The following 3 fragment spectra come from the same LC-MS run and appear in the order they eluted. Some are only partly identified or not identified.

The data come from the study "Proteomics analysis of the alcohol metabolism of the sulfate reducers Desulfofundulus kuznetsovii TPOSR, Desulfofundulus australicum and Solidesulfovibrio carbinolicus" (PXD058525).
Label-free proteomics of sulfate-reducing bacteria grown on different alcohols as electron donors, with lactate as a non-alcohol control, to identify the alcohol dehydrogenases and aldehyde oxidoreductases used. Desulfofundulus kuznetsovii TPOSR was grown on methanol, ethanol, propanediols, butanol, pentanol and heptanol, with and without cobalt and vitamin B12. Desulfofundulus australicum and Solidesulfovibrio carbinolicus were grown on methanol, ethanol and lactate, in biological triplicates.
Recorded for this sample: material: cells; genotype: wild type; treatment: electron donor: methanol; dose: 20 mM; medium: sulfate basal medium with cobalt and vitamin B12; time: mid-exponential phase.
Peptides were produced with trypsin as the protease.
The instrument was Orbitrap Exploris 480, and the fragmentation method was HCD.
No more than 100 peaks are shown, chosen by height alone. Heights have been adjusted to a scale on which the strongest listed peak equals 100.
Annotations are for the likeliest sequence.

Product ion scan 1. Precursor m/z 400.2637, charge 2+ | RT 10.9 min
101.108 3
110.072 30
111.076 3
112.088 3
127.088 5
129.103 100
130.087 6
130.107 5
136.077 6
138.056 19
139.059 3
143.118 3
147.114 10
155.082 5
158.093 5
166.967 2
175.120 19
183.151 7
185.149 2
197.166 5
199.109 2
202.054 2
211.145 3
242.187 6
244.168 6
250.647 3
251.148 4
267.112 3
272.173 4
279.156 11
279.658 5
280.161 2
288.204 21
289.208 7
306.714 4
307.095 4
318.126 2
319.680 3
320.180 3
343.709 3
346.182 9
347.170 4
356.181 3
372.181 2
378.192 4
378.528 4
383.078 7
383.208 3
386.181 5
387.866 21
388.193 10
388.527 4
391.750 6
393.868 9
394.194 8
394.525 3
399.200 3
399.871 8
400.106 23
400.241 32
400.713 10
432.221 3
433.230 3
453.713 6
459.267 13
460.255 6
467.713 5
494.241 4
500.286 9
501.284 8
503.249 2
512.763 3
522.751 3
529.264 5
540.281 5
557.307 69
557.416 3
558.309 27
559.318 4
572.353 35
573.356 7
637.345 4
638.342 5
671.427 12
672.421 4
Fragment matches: 101.108 is a1, 112.088 is immonium R-NH3, 158.093 is y1-NH3, 175.120 is y1, 211.145 is b2-NH3, 346.182 is y4, 391.750 is p-NH3^2, 459.267 is y5, 572.353 is y6, 573.356 is y6 iso1, 671.427 is y7
Peptide candidates:
1) KVLLGGGR, probability 0.90
Formula: C35H66N12O9 | Theoretical neutral mass: 798.5076 Da | Precursor neutral mass: 798.513 Da

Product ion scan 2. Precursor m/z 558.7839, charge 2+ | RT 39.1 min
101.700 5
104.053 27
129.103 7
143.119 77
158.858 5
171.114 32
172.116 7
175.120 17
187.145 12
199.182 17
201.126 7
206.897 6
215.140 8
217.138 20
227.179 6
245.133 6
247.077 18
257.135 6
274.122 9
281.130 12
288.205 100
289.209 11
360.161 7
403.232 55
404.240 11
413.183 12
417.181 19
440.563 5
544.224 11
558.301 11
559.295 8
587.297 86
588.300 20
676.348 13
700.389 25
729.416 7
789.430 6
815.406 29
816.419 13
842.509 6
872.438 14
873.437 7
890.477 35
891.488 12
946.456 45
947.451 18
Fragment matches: no ion series assigned
Peptide candidates: no peptide assigned
Precursor neutral mass: 1115.553 Da

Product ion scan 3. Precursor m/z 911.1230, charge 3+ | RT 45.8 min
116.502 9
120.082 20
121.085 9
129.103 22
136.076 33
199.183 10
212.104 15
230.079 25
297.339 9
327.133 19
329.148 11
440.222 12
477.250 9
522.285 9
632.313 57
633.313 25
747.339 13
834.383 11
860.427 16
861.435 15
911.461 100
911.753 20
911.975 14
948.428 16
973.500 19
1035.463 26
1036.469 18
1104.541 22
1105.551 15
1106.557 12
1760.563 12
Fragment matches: no ion series assigned
Peptide candidates: no reliable match
Precursor neutral mass: 2730.347 Da